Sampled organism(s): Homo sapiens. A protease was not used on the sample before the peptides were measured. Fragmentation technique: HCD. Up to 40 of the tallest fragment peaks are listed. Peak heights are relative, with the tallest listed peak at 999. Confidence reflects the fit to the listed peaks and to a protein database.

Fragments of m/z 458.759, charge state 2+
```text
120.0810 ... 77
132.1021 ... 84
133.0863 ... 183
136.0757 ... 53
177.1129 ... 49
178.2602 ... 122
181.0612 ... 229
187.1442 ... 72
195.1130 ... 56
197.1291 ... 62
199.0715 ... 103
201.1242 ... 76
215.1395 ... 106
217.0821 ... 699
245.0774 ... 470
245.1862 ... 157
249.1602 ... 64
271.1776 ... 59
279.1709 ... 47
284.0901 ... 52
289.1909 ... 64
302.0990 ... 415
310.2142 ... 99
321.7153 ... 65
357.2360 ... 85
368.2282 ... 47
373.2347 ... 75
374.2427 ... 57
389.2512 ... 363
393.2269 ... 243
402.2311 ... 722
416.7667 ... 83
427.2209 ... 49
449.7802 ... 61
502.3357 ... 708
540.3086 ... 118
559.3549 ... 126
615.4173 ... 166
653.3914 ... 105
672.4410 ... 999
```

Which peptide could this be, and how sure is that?
DEGLLTRL
Confidence in the match: confident
Alternative assignments: none found

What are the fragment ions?
- y(1), 132.10
- y(3), 389.25
- y(4), 502.34
- y(5), 615.42
- y(6), 672.44
- b(2), 245.08
- b(3), 302.10
- y(2)-NH3, 271.18
- b(3)-H2O, 284.09
- a(2), 217.08
- internal LT-CO, 187.14
- internal LT-H2O, 197.13
- internal LT, 215.14